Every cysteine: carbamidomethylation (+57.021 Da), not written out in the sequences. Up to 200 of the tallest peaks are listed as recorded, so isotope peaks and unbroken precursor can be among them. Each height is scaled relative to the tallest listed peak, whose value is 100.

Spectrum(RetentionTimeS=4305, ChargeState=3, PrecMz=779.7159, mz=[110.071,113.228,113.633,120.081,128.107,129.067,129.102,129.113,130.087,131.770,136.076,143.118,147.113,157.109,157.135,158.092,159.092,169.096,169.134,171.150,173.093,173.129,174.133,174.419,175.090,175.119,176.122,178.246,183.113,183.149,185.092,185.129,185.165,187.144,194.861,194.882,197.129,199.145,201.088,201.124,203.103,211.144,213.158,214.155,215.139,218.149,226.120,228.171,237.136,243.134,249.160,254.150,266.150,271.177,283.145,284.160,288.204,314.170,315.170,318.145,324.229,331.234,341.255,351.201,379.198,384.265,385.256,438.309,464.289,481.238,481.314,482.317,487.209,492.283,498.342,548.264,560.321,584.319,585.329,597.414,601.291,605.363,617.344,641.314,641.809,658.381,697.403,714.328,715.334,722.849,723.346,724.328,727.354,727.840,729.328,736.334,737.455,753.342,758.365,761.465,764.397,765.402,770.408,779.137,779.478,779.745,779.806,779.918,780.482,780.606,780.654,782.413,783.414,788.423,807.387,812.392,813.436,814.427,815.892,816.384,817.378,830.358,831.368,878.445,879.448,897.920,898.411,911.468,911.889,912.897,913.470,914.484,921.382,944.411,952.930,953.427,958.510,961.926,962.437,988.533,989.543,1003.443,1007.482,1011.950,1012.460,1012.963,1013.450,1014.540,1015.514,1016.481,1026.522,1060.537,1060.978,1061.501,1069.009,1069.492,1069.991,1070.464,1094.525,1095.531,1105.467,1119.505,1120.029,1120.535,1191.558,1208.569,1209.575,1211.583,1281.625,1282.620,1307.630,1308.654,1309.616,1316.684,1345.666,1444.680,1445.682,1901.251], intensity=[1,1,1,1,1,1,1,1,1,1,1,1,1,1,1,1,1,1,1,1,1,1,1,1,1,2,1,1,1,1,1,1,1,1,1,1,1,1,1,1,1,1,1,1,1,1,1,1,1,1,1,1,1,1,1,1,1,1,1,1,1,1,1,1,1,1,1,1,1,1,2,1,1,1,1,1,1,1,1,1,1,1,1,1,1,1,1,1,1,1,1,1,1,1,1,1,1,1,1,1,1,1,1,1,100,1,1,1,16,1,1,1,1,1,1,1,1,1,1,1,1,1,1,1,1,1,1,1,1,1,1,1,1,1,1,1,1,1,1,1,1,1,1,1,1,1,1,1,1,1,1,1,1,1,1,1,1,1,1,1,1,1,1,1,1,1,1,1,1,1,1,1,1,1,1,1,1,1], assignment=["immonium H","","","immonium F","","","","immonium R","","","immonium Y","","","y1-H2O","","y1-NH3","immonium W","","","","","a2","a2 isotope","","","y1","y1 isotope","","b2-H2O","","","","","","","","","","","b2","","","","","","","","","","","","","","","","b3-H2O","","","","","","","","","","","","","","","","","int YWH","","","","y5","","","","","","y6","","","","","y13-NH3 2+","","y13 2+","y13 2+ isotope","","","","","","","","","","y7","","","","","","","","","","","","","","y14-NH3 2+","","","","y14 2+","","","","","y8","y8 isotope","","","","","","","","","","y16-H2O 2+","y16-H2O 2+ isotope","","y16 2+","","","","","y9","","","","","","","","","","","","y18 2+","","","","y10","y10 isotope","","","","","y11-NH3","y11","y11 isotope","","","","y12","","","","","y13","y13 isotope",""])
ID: VTTIEYWHVNSENFGGQTVR (prob. 90%)
Modified residues: none
Chemical formula: C104H153N29O33
Monoisotopic mass: 2336.1186 Da
Explained intensity: 7%
Precursor neutral mass: 2336.126 Da
Residues whose order the peaks leave open: V1-T2, T3-I4, E5-Y6, G16-V19

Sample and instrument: The sample comes from Moorella thermoacetica ATCC 39073. Recorded for this sample: strain: ATCC 39073. The digesting enzyme was trypsin. These are HCD spectra acquired on Orbitrap Fusion Lumos.